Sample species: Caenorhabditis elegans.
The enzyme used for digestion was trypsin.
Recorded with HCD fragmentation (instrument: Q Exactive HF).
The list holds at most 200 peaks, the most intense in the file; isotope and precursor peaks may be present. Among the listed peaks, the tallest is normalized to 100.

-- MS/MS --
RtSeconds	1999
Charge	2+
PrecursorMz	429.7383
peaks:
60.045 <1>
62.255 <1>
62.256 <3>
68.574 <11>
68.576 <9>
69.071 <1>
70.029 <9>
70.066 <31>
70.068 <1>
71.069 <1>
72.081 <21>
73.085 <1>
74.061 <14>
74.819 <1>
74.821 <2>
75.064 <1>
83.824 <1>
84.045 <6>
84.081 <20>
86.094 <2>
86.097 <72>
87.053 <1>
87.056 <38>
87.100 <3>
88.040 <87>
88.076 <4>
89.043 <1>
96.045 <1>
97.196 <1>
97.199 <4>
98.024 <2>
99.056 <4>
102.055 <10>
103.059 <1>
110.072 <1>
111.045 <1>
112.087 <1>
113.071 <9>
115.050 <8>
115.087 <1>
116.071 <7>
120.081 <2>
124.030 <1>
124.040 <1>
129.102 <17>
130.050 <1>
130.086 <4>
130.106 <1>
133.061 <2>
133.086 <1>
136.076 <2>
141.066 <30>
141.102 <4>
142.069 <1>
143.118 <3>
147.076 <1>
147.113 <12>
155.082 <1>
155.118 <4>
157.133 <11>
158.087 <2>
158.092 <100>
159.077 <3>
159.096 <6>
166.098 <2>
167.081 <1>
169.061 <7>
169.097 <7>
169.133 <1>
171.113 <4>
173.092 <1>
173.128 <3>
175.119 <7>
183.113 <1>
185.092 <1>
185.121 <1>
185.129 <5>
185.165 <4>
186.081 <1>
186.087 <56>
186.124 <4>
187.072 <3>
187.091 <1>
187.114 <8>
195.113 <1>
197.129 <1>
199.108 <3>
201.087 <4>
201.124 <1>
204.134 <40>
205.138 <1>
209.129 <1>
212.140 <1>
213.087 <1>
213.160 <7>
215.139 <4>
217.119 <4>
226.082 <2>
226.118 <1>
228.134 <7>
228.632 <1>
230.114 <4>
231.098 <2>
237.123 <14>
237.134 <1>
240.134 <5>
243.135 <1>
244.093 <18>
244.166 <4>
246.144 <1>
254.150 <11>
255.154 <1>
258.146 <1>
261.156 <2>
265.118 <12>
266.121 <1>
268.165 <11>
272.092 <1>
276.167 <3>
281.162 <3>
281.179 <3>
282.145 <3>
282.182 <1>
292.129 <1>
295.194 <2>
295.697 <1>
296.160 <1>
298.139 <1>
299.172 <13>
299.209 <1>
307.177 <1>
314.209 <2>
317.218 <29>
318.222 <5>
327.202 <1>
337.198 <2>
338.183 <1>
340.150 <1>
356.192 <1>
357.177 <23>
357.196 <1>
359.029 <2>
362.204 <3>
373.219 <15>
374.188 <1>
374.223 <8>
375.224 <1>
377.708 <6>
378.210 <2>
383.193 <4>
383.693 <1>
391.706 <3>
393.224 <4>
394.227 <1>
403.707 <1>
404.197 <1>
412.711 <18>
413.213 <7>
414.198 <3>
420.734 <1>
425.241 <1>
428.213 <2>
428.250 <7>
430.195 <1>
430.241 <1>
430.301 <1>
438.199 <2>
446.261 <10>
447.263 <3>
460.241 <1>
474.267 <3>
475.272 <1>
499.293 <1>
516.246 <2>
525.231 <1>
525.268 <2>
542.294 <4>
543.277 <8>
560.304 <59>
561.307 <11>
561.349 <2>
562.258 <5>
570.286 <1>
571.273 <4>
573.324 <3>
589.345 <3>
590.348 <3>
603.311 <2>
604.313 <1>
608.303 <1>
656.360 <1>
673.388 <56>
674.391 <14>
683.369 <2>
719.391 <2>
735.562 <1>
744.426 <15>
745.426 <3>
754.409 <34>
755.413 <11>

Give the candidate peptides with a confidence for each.
NAINELGK
Conf.: 99%

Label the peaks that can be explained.
158.092,a2
86.097,immonium L/I
560.304,y5
186.087,b2
673.388,y6
204.134,y2
87.056,a1
317.218,y3
357.177,internal INE
84.081,immonium K-NH3
244.093,internal NE
129.102,y1-H2O
744.426,y7
674.391,y6 isotope
299.172,b3
147.113,y1
561.307,y5 isotope
157.133,internal AI-CO
102.055,immonium E
446.261,y4
543.277,y5-NH3
428.250,y4-H2O
228.134,internal IN
169.061,b2-NH3
159.096,a2 isotope
84.045,immonium E-H2O
185.129,internal AI
318.222,y3 isotope
130.086,y1-NH3
186.124,y2-H2O
542.294,y5-H2O
215.139,internal EL-CO
171.113,internal LG
447.263,y4 isotope
282.145,b3-NH3
414.198,internal NELG
745.426,y7 isotope
87.100,immonium L/I isotope
143.118,internal LG-CO
281.162,b3-H2O
428.213,internal AINE
337.198,y6++
226.082,internal NE-H2O
205.138,y2 isotope
420.734,precursor-H2O++
656.360,y6-NH3
187.091,b2 isotope
525.231,b5-NH3
299.209,y3-H2O
130.106,y1-H2O isotope
243.135,internal EL
103.059,immonium E isotope

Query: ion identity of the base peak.
The ion observed at m/z 158.092 is a2. It represents the first 2 residues (NA), charge 1+, minus CO.

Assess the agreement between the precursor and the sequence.
From the calculated m/z, 429.7376, an error of +1.6 ppm follows.